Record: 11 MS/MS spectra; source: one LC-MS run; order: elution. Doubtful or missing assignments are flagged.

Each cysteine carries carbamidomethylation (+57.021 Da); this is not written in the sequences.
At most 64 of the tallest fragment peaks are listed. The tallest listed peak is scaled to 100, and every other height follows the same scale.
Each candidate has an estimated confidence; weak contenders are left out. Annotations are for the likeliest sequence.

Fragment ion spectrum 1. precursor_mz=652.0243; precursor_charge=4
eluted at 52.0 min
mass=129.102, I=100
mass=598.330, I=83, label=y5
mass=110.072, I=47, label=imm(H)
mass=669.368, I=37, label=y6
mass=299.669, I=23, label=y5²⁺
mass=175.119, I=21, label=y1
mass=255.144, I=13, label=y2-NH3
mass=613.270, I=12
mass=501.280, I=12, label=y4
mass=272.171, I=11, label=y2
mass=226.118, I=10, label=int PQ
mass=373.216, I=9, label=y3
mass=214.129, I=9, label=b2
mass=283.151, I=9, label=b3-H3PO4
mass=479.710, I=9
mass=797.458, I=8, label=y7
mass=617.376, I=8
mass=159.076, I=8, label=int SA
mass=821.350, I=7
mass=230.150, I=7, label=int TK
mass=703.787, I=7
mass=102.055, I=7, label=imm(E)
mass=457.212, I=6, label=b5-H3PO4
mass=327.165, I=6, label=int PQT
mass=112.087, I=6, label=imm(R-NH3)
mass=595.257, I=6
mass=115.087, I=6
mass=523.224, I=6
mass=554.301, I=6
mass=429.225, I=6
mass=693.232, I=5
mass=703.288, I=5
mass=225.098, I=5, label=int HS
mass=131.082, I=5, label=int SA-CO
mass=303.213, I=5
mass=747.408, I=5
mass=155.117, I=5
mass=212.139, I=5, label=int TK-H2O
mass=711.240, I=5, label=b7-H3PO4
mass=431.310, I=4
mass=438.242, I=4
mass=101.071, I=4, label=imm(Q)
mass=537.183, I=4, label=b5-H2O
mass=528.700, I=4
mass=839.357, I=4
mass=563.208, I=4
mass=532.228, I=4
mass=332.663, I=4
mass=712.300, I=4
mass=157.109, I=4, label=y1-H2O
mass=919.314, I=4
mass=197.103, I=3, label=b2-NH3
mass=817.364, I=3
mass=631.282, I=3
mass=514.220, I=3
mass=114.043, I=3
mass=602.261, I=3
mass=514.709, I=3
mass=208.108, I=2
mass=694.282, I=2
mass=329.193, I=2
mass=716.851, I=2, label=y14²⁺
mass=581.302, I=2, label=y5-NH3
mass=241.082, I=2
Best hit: RGS[+79.9663]SSSS[+79.9663]PEHSASSDSTKAPQTPR with an M+1 precursor
Probability correct: 30%
Also possible: RGS[+79.9663]SSSSPEHS[+79.9663]ASSDSTKAPQTPR with an M+1 precursor (10%); RGS[+79.9663]SSSSPEHSAS[+79.9663]SDSTKAPQTPR with an M+1 precursor (5%); RGS[+79.9663]SSSSPEHSASS[+79.9663]DSTKAPQTPR with an M+1 precursor (5%)
The peaks do not settle the modification site.

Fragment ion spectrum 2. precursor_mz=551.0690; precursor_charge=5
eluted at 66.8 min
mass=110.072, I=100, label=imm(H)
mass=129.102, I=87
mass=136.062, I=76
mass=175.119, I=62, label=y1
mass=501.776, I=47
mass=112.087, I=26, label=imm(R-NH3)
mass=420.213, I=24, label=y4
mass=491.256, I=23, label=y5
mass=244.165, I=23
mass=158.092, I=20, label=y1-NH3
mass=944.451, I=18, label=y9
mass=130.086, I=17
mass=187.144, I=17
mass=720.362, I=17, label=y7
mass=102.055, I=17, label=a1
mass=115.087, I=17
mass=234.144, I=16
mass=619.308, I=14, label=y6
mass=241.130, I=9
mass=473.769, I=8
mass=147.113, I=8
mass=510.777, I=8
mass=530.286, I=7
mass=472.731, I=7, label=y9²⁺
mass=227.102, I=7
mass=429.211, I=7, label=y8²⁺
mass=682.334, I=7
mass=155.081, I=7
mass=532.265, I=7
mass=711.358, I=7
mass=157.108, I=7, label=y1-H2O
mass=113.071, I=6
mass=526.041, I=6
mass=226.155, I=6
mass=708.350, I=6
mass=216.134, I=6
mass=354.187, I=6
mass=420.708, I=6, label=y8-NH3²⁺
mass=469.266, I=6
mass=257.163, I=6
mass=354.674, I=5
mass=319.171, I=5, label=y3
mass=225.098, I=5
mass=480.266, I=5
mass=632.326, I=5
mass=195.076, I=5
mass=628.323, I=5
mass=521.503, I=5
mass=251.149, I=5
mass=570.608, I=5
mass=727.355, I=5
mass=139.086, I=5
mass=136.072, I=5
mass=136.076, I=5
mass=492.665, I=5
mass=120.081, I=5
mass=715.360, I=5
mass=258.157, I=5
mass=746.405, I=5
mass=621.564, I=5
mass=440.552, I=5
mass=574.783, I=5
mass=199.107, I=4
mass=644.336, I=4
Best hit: EKDRQS[+79.9663]PLHGNHITISHTQATGSR with an M+1 precursor
Probability correct: 80%
Also possible: EKDRQSPLHGNHIT[+79.9663]ISHTQATGSR with an M+1 precursor (10%)
The peaks do not settle the modification site.

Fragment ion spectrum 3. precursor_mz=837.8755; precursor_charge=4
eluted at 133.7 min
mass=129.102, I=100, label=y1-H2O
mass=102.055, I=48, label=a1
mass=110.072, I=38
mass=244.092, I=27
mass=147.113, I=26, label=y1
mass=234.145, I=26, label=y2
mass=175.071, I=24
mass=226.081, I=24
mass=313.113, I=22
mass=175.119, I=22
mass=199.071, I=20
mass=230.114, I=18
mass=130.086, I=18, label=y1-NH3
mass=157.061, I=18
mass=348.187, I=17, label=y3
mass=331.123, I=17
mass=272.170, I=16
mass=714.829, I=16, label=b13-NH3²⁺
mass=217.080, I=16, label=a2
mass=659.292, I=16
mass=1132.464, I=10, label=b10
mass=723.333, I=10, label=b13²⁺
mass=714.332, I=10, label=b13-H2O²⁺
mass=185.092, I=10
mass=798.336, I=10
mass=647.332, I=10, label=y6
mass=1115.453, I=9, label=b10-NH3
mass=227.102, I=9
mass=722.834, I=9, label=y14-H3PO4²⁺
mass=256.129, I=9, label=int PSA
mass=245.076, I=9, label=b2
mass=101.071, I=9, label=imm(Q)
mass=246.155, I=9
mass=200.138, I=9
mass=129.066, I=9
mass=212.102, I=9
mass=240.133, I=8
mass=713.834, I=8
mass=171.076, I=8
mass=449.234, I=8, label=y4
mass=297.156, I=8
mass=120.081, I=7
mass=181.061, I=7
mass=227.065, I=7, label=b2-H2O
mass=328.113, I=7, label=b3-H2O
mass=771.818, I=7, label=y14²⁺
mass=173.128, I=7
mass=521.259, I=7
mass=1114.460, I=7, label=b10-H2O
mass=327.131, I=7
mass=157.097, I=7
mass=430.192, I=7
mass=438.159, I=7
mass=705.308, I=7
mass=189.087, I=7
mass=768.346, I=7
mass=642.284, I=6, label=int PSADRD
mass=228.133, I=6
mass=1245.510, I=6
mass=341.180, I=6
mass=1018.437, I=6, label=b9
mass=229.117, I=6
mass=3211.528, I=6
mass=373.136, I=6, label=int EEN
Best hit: EDTQKASEENLLSSSSVPSADRDSS[+79.9663]PTTNSK with an M+1 precursor
Probability correct: 55%
Also possible: EDTQKASEENLLSSSSVPS[+79.9663]ADRDSSPTTNSK with an M+1 precursor (15%); EDTQKASEENLLSSSSVPSADRDS[+79.9663]SPTTNSK with an M+1 precursor (15%)
The peaks do not settle the modification site.

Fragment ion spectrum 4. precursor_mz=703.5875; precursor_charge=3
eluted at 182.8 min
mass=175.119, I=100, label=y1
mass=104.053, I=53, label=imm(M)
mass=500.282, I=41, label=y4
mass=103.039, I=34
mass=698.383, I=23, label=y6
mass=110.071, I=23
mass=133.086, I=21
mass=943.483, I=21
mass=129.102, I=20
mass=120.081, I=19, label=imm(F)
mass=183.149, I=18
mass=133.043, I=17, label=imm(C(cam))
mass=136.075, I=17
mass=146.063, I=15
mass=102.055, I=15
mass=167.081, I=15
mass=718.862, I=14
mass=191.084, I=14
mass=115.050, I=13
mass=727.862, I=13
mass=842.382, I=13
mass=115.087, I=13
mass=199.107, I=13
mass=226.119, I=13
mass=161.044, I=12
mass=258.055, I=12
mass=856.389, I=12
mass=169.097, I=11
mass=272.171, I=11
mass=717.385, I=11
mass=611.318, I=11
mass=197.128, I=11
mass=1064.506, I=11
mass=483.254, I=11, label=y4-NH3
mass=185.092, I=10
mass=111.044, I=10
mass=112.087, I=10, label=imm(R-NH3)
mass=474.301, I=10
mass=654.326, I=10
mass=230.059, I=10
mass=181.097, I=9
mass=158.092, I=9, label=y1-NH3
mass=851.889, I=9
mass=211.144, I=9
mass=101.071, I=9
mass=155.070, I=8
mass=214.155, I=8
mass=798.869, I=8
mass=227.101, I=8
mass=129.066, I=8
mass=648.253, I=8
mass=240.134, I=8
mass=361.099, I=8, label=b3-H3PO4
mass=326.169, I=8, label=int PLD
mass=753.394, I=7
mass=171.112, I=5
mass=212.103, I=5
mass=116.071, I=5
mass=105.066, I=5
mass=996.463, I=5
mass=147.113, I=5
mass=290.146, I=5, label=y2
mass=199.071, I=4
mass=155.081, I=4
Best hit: MS[+79.9663]CFSRPS[+79.9663]MS[+79.9663]PTPLDR
Probability correct: 35%
Also possible: MS[+79.9663]CFS[+79.9663]RPSMS[+79.9663]PTPLDR (25%); MSCFS[+79.9663]RPS[+79.9663]MS[+79.9663]PTPLDR (20%)
The peaks do not settle the modification site.

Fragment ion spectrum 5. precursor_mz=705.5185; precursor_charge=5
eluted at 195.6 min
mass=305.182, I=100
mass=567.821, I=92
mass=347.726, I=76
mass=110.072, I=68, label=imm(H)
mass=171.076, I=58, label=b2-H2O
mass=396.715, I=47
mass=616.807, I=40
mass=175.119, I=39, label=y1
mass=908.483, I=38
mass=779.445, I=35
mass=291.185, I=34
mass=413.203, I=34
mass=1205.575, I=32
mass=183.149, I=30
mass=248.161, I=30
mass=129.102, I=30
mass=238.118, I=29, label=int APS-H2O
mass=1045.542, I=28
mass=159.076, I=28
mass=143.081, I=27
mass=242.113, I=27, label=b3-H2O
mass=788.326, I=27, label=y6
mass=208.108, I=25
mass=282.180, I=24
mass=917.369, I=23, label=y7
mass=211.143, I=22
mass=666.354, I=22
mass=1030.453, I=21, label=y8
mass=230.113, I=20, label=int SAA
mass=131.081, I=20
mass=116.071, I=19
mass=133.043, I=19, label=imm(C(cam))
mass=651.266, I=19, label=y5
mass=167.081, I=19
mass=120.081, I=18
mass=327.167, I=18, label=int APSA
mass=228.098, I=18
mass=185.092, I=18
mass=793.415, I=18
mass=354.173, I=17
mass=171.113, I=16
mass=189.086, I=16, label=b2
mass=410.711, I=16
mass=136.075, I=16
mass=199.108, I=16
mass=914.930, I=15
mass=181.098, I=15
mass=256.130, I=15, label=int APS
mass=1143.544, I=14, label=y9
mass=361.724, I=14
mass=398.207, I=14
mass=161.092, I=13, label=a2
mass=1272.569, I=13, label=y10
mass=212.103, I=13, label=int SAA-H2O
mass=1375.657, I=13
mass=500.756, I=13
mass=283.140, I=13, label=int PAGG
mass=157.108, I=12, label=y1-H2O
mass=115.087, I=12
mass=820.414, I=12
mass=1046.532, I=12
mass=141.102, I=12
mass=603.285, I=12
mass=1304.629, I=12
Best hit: STAPSAAASASASAAASS[+79.9663]PAGGGAEALELLEHCGVCR with an M+1 precursor
Probability correct: 15%
Also possible: STAPS[+79.9663]AAASASASAAASSPAGGGAEALELLEHCGVCR with an M+1 precursor (10%); STAPSAAAS[+79.9663]ASASAAASSPAGGGAEALELLEHCGVCR with an M+1 precursor (10%); S[+79.9663]TAPSAAASASASAAASSPAGGGAEALELLEHCGVCR with an M+1 precursor (5%)
The peaks do not settle the modification site.

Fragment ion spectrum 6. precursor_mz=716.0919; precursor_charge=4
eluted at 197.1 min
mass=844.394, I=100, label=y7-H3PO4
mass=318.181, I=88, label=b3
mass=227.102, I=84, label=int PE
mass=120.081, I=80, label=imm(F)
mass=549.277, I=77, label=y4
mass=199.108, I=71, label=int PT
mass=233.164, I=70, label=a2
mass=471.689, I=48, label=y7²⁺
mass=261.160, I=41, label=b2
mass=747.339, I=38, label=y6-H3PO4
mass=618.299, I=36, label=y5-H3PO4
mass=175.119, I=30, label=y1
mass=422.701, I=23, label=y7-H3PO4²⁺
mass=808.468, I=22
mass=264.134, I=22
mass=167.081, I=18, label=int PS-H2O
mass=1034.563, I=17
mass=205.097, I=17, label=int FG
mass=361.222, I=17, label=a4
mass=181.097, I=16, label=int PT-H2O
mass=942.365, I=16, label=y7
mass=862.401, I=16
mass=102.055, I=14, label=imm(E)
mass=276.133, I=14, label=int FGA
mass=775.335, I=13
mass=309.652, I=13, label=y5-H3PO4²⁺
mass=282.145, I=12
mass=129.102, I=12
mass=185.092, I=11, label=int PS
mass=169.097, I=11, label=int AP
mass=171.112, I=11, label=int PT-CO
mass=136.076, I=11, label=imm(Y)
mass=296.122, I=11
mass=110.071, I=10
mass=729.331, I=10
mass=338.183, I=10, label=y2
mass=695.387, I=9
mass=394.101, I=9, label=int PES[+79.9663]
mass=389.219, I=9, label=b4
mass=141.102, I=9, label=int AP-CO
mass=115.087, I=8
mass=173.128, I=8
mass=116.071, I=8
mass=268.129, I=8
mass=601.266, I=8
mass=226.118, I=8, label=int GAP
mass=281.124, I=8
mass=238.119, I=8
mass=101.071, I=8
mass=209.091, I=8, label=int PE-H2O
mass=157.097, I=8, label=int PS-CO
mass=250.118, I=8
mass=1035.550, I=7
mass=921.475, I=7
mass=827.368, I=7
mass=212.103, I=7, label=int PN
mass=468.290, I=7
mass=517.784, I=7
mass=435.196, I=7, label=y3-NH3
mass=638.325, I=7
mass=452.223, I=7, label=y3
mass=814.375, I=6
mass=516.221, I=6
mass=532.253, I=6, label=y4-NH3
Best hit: LFGAPEPSTIARS[+79.9663]LPTTVPES[+79.9663]PNYR with an M+1 precursor
Probability correct: 25%
Also possible: LFGAPEPSTIARSLPT[+79.9663]TVPES[+79.9663]PNYR with an M+1 precursor (25%); LFGAPEPS[+79.9663]TIARSLPTTVPES[+79.9663]PNYR with an M+1 precursor (20%); LFGAPEPSTIARSLPTT[+79.9663]VPES[+79.9663]PNYR with an M+1 precursor (10%)
The peaks do not settle the modification site.

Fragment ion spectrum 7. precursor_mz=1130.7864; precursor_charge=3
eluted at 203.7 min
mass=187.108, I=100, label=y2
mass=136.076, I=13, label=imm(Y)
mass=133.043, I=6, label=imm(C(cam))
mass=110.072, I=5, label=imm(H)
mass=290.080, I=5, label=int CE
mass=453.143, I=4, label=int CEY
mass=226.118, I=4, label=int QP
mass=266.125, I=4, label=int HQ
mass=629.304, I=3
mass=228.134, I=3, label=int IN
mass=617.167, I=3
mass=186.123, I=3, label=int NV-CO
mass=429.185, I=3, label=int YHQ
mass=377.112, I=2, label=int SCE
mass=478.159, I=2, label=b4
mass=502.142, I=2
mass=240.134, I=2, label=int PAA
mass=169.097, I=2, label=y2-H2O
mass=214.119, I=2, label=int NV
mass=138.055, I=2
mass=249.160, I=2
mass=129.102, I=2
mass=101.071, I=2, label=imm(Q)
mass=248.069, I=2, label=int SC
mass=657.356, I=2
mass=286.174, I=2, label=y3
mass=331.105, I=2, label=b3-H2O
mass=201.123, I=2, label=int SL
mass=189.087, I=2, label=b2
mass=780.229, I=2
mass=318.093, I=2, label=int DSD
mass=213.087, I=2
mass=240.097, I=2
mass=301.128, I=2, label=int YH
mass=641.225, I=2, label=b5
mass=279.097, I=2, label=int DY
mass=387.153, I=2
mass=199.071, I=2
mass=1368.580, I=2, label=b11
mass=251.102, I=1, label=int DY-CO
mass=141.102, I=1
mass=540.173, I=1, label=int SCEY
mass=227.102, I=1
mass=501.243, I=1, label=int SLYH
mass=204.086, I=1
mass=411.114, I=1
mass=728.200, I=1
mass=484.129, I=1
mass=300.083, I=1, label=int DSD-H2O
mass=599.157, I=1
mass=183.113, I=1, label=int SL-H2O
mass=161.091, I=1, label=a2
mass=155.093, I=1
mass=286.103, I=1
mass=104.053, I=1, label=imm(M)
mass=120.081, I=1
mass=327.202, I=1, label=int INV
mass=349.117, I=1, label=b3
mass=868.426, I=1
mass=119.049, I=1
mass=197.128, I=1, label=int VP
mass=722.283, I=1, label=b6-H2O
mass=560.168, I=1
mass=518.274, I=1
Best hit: TSCEYVSLYHQPAAMMEDSDS[+79.9663]DDYINVPA with an M+2 precursor
Probability correct: 40%
Also possible: TSCEYVSLYHQPAAMMEDS[+79.9663]DSDDYINVPA with an M+2 precursor (35%); TSCEYVSLYHQPAAMMEDSDSDDY[+79.9663]INVPA with an M+2 precursor (10%)
The peaks do not settle the modification site.

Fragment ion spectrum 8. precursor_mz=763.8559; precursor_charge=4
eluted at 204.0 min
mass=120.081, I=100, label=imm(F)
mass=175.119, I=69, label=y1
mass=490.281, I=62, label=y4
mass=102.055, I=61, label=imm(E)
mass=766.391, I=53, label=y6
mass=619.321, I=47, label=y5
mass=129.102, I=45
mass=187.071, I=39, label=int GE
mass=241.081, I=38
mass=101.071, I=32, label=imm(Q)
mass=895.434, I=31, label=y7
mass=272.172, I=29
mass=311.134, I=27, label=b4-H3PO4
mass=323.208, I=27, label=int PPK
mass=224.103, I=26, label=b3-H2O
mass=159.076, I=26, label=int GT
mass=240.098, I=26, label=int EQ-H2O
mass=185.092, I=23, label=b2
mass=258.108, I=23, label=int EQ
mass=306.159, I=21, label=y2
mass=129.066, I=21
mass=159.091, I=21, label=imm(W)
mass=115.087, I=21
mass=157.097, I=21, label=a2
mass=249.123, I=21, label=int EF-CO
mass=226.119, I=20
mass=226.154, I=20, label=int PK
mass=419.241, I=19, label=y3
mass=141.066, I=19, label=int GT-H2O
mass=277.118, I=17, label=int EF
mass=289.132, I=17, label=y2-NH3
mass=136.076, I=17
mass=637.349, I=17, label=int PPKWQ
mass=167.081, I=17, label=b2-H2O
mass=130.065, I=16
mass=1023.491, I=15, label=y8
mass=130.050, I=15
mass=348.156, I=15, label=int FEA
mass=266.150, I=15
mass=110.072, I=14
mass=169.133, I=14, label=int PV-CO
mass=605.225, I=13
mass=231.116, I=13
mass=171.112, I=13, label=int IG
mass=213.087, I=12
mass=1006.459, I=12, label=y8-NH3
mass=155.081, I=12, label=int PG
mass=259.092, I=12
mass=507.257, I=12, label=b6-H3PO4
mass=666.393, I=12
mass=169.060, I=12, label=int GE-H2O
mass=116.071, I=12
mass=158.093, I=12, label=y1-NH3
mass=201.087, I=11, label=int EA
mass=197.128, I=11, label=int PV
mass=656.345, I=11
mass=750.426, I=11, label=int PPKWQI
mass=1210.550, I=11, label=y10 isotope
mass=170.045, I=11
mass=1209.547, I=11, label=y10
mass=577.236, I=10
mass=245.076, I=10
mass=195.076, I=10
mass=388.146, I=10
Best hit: SPGS[+79.9663]PVGEGTGSPPKWQIGEQEFEALMR with an M+1 precursor
Probability correct: 35%
Also possible: S[+79.9663]PGSPVGEGTGSPPKWQIGEQEFEALMR with an M+1 precursor (25%); SPGSPVGEGTGS[+79.9663]PPKWQIGEQEFEALMR with an M+1 precursor (25%)
The peaks do not settle the modification site.

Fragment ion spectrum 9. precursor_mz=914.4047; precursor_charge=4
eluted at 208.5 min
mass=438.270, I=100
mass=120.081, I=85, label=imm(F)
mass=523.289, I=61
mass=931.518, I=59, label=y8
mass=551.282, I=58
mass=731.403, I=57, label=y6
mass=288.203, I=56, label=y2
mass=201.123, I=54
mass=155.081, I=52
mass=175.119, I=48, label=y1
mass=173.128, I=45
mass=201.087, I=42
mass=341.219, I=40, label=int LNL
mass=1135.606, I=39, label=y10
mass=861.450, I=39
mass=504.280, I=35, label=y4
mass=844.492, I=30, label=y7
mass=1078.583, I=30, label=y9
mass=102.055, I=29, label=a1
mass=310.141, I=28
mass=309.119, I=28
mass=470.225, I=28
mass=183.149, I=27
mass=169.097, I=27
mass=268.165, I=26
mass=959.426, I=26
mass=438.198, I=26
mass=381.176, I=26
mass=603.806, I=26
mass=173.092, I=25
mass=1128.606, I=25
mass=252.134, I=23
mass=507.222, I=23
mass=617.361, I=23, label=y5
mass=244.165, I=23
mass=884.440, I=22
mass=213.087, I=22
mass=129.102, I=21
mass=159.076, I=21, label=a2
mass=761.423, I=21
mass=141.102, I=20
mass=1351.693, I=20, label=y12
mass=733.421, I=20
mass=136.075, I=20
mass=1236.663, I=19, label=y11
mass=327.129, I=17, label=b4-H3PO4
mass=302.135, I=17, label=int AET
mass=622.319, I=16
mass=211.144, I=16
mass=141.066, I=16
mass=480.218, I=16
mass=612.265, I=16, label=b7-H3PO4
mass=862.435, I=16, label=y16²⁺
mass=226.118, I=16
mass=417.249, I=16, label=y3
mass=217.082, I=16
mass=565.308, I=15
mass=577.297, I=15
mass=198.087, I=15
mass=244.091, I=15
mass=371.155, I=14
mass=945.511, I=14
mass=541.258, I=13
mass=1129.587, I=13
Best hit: EGAS[+79.9663]PTSSSNEDSAANGSAETSALDTGFSLNLSELR with an M+2 precursor
Probability correct: 60%
Also possible: EGASPTSSSNEDS[+79.9663]AANGSAETSALDTGFSLNLSELR with an M+2 precursor (5%)
The peaks do not settle the modification site.

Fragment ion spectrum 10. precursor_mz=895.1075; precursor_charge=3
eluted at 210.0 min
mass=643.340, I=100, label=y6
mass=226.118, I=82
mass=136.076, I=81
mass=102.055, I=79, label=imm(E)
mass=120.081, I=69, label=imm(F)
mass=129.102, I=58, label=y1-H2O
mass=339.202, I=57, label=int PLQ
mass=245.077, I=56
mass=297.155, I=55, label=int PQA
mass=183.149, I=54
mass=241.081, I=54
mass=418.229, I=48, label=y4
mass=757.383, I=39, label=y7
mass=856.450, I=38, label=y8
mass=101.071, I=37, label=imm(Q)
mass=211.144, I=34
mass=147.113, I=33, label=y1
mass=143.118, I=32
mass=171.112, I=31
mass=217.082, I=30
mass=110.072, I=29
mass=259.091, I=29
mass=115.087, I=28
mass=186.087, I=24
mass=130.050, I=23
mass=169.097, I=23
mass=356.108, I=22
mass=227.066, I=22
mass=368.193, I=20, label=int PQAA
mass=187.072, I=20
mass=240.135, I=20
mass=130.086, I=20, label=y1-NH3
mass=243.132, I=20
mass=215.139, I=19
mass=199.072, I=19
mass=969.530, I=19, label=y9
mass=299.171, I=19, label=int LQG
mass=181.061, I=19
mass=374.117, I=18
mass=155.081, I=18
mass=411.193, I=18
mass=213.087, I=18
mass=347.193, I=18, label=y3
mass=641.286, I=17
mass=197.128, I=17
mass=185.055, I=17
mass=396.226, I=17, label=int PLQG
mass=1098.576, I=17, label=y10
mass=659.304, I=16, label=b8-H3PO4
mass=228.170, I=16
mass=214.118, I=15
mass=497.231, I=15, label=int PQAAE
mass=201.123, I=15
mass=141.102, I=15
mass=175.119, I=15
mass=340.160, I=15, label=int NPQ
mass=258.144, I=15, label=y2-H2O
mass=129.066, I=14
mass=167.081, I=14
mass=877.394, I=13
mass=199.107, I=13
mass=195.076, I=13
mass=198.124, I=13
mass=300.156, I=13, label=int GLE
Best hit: S[+79.9663]SGTASSVAFTPLQGLEIVNPQAAEK with an M+1 precursor
Probability correct: 20%
Also possible: SSGTAS[+79.9663]SVAFTPLQGLEIVNPQAAEK with an M+1 precursor (15%); SS[+79.9663]GTASSVAFTPLQGLEIVNPQAAEK with an M+1 precursor (15%); SSGTASS[+79.9663]VAFTPLQGLEIVNPQAAEK with an M+1 precursor (15%)
The peaks do not settle the modification site.

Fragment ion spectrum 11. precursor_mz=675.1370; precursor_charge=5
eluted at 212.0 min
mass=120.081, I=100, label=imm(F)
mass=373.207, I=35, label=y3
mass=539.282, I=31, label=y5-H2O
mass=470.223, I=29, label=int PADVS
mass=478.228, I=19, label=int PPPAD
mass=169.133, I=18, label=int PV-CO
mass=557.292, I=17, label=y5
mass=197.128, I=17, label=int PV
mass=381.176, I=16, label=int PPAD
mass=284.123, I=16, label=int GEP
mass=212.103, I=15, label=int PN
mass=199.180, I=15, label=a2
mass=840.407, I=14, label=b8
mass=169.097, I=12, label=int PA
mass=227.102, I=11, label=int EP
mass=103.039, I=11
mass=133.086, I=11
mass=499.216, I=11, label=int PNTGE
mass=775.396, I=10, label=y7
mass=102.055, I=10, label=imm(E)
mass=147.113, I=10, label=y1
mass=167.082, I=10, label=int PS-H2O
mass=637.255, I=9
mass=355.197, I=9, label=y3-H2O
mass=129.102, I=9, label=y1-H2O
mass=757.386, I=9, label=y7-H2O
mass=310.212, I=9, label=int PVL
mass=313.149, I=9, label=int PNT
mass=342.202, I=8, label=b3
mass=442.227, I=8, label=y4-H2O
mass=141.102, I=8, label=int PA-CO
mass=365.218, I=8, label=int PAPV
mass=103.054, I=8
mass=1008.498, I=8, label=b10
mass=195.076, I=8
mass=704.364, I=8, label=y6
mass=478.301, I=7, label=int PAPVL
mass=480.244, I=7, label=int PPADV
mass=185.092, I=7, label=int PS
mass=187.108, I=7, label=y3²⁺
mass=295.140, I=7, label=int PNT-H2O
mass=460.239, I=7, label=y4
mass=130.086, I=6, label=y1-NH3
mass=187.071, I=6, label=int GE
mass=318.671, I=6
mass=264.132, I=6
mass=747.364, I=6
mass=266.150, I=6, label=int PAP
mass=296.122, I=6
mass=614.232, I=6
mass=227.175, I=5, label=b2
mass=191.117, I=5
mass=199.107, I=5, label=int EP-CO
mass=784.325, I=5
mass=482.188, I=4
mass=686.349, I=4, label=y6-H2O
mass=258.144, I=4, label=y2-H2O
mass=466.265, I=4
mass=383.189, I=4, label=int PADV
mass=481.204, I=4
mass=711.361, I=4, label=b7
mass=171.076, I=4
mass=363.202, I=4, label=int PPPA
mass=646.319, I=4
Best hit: ILDPNTGEPAPVLSS[+79.9663]PPPADVSTFLAFPSPEK with an M+1 precursor
Probability correct: 55%
Also possible: ILDPNTGEPAPVLS[+79.9663]SPPPADVSTFLAFPSPEK with an M+1 precursor (15%); ILDPNTGEPAPVLSSPPPADVS[+79.9663]TFLAFPSPEK with an M+1 precursor (10%); ILDPNTGEPAPVLSSPPPADVSTFLAFPS[+79.9663]PEK with an M+1 precursor (5%)
The peaks do not settle the modification site.

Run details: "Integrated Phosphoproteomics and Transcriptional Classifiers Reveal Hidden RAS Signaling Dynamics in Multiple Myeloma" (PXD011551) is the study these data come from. Taxon: Homo sapiens. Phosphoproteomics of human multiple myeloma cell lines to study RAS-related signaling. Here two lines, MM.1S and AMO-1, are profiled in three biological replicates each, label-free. Sample details: health: multiple myeloma; strain: MM.1S; extract: phosphopeptide enrichment (Fe3+-IMAC). Protease used: trypsin. The fragmentation method was HCD, and the measurements were made on Q Exactive Plus.